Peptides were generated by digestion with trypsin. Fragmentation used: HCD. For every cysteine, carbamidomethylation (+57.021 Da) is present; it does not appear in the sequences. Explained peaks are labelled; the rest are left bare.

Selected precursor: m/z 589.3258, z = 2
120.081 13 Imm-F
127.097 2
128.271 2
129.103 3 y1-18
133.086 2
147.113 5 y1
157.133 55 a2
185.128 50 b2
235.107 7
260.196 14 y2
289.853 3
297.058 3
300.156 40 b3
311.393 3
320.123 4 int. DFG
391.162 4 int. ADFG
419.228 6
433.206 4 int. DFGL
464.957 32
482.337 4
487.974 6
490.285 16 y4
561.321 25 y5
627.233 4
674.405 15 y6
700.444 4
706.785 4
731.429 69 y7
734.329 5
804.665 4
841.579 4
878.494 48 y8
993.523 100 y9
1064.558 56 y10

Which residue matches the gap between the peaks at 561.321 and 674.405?
Observed difference: 113.084. Matching residue: leucine or isoleucine (L/I). Residue mass: 113.084.

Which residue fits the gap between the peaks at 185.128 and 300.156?
The spacing comes out at 115.028. That corresponds to aspartate (D), residue mass 115.027.

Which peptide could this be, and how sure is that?
IADFGLATQ[+0.9840]LK (99%)

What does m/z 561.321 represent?
The ion observed at m/z 561.321 is y5. It represents the last 5 residues (ATQLK), charge 1+.

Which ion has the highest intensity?
m/z 993.523 is due to y9, that is, the last 9 residues (DFGLATQLK), charge 1+.

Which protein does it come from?
Serine/threonine-protein kinase PLK4 (PLK4, O00444), residues 152 to 162.